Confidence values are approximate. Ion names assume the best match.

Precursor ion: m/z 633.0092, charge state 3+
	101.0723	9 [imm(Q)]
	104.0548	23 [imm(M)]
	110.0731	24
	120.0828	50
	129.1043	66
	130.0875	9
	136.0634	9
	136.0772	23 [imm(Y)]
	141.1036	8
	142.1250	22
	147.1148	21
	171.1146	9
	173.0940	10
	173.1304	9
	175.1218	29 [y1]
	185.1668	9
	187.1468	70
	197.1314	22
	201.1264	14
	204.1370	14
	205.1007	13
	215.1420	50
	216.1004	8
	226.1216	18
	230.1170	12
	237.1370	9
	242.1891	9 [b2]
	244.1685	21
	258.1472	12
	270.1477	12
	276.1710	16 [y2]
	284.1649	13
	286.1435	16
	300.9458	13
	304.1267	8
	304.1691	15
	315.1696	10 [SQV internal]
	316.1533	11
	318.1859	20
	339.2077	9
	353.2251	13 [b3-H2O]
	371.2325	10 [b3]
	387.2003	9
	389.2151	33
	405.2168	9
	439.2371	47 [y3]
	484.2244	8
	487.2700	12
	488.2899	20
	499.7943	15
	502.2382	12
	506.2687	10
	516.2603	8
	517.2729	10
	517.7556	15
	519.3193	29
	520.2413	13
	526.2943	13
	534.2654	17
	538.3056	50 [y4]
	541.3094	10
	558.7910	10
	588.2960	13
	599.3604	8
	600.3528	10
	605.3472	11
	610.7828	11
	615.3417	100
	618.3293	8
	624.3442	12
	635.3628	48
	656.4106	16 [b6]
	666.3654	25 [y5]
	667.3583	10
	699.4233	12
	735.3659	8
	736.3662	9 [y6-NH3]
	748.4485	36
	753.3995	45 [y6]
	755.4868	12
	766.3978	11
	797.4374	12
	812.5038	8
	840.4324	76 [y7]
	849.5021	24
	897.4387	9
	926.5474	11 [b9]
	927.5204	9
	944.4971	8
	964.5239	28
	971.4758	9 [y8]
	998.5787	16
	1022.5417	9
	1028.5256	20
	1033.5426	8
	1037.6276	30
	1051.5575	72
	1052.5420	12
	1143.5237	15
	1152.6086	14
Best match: LKEITAVNGMSSQVYTR
Probability correct: 99%
Molecular formula: C81H137N23O27S; Theoretical neutral mass: 1895.9775 Da; Intensity explained: 23%; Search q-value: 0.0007; Precursor neutral mass: 1896.006 Da; Residues whose order the peaks leave open: L1-K2, I4-A6, V7-G9
Probable co-eluting peptide: TQPQIVIGTPGR, 2+, precursor 633.87. Ions: 230.12 b2, 487.27 y5, 600.35 y6, 699.42 y7, 1037.63 y10

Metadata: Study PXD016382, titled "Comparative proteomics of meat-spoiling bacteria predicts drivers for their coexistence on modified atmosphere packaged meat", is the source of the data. The enzyme used for digestion was trypsin. Spectra were acquired by HCD fragmentation; the instrument was Q Exactive HF-X.